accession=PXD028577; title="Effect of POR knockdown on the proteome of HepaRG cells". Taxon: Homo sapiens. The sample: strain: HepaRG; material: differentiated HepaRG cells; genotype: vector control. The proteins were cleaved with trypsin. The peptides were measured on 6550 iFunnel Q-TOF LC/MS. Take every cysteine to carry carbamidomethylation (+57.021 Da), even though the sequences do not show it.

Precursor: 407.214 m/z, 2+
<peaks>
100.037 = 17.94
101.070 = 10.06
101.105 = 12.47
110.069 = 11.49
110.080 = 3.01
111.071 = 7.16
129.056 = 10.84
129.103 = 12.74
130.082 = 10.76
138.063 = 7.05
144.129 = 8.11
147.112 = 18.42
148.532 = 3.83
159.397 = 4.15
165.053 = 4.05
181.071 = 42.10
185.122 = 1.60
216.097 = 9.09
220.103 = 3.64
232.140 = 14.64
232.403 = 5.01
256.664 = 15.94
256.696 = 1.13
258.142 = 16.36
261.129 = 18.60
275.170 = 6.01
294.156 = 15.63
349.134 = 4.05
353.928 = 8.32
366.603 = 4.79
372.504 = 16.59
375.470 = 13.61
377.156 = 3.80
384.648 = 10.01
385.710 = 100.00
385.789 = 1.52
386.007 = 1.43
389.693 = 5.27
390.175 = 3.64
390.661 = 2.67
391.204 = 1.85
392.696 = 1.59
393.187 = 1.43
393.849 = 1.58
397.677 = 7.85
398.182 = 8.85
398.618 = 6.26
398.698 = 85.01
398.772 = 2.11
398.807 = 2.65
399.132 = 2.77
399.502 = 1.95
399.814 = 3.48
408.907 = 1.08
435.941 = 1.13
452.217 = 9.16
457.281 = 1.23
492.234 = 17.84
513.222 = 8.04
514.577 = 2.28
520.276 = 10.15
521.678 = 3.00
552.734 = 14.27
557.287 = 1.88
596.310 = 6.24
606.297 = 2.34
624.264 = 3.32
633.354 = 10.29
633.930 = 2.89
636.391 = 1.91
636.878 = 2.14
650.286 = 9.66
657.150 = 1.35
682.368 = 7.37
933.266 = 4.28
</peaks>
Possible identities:
- [+43.0058]-HLSASQK	good, 90%
Modifications: carbamylation on the N-terminus; Chemical formula: C33H56N12O12; Explained intensity: 40%; Bond coverage: 5 of 6; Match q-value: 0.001; Taxon: Homo sapiens; Measured neutral mass: 812.413 Da; Residues whose order the peaks leave open: S3-A4
Annotated peaks:
147.11  y1
275.17  y2
520.28  y5
633.35  y6
181.07  b1
294.16  b2
452.22  b4
129.10  y1-H2O
258.14  y2-NH3
261.13  b5-H2O^2
650.29  b6-NH3
398.70  p-NH3^2
101.07  Q immonium
101.11  K immonium
110.07  H immonium